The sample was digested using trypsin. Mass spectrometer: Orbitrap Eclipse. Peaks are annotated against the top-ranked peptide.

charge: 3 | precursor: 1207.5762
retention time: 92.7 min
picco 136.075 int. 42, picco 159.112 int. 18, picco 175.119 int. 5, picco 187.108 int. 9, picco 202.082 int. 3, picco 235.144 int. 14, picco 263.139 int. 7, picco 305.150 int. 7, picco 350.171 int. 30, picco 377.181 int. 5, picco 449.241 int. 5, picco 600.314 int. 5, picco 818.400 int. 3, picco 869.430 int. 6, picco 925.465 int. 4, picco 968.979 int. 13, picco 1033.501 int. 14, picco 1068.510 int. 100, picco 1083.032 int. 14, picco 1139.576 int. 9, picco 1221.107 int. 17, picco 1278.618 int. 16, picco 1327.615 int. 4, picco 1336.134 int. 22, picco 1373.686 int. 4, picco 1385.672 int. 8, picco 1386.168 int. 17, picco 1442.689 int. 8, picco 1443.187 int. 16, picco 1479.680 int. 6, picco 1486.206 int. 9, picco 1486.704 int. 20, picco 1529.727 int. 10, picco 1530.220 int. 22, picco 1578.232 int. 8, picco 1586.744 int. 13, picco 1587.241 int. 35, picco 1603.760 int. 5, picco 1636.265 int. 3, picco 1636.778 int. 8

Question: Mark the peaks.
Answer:
y1 +R	175.119
y4 +VYY	600.314
y9	1068.510
y13	1479.680
y14(2+) +R	818.400
y16(2+) +IT	925.465
y17(2+) +S	968.979
y18(2+) +E	1033.501
y19(2+) +V	1083.032
y20(2+) +L	1139.576
y21(2+) +Y	1221.107
y22(2+) +D	1278.618
y23(2+) +D	1336.134
y24(2+) +V	1385.672
y25(2+) +N	1442.689
y26(2+) +S	1486.206
y27(2+) +S	1529.727
y28(2+) +N	1586.744
y29(2+) +V	1636.265
b2 +SV	187.108
b3 +Y	350.171
b4 +V	449.241
y23-17(2+)	1327.615
y28-17(2+)	1578.232
a2	159.112
internal-NS	202.082
internal-VY-28	235.144
internal-VY	263.139
internal-YVN	377.181
immonium Y	136.075
y24(2+) M+1	1386.168
y25(2+) M+1	1443.187
y26(2+) M+1	1486.704
y27(2+) M+1	1530.220
y28(2+) M+1	1587.241
y29(2+) M+1	1636.778

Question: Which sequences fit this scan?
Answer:
1. SVYVNSSNVDDYLVESITRPAQDPNAGEVYYR, probability 99%

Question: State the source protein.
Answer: AB hydrolase-1 domain-containing protein (KIW84_042865, A0A9D5AN98, Pisum sativum), residues 255 to 286.

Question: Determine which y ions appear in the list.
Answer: y1, y4, y9, y13, y14, y16, y17, y18, y19, y20, y21, y22, y23, y24, y25, y26, y27, y28 and y29.